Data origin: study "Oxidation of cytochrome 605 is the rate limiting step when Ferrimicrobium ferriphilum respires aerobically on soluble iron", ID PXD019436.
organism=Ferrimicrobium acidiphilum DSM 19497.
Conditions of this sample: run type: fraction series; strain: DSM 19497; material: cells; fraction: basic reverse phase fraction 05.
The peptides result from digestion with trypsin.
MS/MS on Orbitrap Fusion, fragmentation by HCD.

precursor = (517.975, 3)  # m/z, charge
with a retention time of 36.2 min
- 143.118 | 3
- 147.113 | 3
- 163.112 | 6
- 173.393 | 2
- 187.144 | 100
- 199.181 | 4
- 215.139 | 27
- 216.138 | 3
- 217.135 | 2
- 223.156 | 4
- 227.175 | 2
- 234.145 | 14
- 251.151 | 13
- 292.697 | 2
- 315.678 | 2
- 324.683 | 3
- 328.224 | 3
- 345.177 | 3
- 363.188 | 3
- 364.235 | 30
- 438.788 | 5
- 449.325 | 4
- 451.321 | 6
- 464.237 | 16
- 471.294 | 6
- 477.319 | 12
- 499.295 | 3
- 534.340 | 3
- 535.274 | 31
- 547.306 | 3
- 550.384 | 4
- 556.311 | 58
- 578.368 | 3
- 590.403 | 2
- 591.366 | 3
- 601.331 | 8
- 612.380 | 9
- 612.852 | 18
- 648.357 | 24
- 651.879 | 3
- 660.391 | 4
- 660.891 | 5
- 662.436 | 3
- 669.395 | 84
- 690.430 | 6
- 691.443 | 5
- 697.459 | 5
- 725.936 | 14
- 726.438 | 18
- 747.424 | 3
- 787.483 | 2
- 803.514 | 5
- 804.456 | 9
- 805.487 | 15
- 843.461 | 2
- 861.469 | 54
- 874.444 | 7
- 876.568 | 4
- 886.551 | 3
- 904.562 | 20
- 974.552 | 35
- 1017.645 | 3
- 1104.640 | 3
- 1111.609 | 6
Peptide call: TLLLHLGGVLATESK
Confidence in the match: 99%
Formula: C70H122N18O21 | Calculated mass: 1550.9032 Da | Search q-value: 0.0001 | Source protein: NAD-dependent malic enzyme (FEAC_08740, A0A0D8FVY8) | Protein's organism: Ferrimicrobium acidiphilum
Identified fragments: [(187.144, "a2"), (669.395, "y13^2+"), (556.311, "y11^2+"), (861.469, "y9"), (974.552, "y10"), (535.274, "y5"), (364.235, "internal LLH"), (215.139, "b2"), (648.357, "y6"), (904.562, "b9"), (726.438, "y14^2+ iso1"), (612.852, "y12^2+"), (464.237, "y4"), (805.487, "b8"), (234.145, "y2"), (725.936, "y14^2+"), (251.151, "internal LH"), (477.319, "internal LLLH"), (1111.609, "y11"), (660.891, "y13-18^2+ iso1"), (660.391, "y13-18^2+"), (223.156, "internal LH-28"), (876.568, "a9"), (199.181, "internal LL-28"), (363.188, "y3"), (578.368, "b5"), (324.683, "y6^2+"), (547.306, "y11-18^2+"), (345.177, "y3-18"), (147.113, "y1"), (747.424, "y7"), (886.551, "b9-18"), (328.224, "b3"), (1017.645, "b10"), (315.678, "y6-18^2+"), (843.461, "y9-18"), (227.175, "internal LL"), (787.483, "b8-18")]